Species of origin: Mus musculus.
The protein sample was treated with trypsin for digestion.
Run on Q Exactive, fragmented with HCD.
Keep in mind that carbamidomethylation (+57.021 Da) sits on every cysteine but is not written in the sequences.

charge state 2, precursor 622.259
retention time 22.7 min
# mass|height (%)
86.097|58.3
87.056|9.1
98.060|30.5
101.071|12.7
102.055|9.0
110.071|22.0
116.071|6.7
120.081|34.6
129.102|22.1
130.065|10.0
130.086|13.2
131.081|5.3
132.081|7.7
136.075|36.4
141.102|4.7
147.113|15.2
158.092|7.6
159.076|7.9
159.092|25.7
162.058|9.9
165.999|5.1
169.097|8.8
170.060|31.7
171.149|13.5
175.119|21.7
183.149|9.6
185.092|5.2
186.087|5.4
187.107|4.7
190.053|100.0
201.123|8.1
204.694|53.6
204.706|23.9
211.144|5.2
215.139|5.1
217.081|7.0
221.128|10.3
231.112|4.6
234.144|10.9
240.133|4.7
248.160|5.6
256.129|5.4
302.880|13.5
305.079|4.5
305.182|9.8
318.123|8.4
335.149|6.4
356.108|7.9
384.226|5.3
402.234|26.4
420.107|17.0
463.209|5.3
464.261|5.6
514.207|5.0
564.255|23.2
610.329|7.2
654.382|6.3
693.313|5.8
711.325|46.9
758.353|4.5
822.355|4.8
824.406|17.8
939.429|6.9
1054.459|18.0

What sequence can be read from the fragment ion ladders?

The precursor ion (m/z 622.259, charge 2+) has a neutral mass of 1242.503 Da.

Series: y; read from: C-terminus; start: water plus a proton (19.018):
y1 175.119: +156.101 = R
y2 335.149: +160.030 = C(+57.02)
y3 463.209: +128.060 = Q
y4 564.255: +101.046 = T
y5 711.325: +147.070 = F
y6 824.406: +113.081 = L/I
y7 939.429: +115.023 = D
y8 1054.459: +115.030 = D
Interval from the last y ion to the full peptide (MH+): 189.05 = M(+15.99) with the terminal +42.01

Starting from a proton (1.007), the b series reads from the N-terminus:
b1 190.053: +189.046 = M(+15.99) with the terminal +42.01
b2 305.079: +115.026 = D
b3 420.107: +115.028 = D

Match: [Acetyl]-M[Oxidation]DDIFTQCR, calculated mass 1242.501 Da. The ladders do not distinguish L from I.

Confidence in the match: 99%
Explained peaks:
- b1, 190.053
- immonium L/I, 86.097
- y5, 711.325
- immonium F, 120.081
- y4, 564.255
- y1, 175.119
- y8, 1054.459
- y6, 824.406
- b3, 420.107
- immonium Q, 101.071
- a1, 162.058
- y2-NH3, 318.123
- b3-CH4SO, 356.108
- y1-NH3, 158.092
- y7, 939.429
- y2, 335.149
- y5-H2O, 693.313
- y3, 463.209
- b2, 305.079